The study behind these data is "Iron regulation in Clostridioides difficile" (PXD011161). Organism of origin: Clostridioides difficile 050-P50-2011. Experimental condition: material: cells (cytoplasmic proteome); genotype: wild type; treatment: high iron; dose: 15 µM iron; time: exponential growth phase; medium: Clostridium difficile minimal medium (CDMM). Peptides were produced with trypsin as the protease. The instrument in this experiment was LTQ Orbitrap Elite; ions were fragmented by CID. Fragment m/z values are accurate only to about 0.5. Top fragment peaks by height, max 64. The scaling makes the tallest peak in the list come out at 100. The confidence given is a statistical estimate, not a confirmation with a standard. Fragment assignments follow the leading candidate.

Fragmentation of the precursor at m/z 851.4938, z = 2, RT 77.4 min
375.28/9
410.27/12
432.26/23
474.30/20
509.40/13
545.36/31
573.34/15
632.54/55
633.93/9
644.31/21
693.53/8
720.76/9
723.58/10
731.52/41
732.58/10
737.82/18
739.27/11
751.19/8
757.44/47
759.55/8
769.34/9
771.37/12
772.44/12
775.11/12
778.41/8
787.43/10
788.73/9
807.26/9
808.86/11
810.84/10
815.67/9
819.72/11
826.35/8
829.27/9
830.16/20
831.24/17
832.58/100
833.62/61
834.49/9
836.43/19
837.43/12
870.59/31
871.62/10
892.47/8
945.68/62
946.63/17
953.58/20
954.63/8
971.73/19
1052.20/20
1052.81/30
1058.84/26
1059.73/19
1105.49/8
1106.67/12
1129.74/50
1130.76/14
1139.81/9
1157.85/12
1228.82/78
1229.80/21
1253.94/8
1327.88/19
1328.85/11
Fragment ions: 432.26 -> y4; 545.36 -> y5 +L; 632.54 -> y6 +S; 731.52 -> y7 +V; 832.58 -> y8 +T; 945.68 -> y9 +L; 1058.84 -> y10 +L; 1129.74 -> y11 +A; 1228.82 -> y12 +V; 474.30 -> b5; 573.34 -> b6 +V; 644.31 -> b7 +A; 757.44 -> b8 +L; 870.59 -> b9 +L; 971.73 -> b10 +T; 1157.85 -> b12 +VS; 953.58 -> b10-H2O; 1139.81 -> b12-H2O; 375.28 -> b4 or y3; 1327.88 -> y13 or b14; 732.58 -> y7 13C; 833.62 -> y8 13C; 871.62 -> b9 13C; 946.63 -> y9 13C; 1059.73 -> y10 13C; 1130.76 -> y11 13C; 1229.80 -> y12 13C
Ranking:
* VGM(+15.99)AVVALLTVSLGLDK - confident
Mods: oxidation on M3 | Molecular formula: C76H136N18O23S | Precursor mass error: -0.9 ppm | Share of listed intensity explained: 66% | Bond coverage: 9 of 16 | Taxon: Clostridioides difficile | Order taken from the database: V1-V5, G14-K17